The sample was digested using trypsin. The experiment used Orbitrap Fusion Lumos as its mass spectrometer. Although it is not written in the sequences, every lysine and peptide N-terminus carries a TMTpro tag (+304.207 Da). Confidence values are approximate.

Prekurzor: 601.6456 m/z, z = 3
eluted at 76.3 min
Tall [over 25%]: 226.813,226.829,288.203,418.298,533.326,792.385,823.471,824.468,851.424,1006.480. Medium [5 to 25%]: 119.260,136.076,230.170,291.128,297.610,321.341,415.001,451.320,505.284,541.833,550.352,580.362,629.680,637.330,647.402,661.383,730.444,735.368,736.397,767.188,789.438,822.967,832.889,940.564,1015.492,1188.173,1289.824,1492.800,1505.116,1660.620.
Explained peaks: 533.326 [b2], 288.203 [y2], 851.424 [y7], 418.298 [b1], 789.438 [b4], 661.383 [b3], 637.330 [y5], 736.397 [y6], 136.076 [immonium Y]
Putative peptide: IDQQYDVFSDIR, firm
Calculated mass: 1801.9171 Da; Intensity explained: 27%; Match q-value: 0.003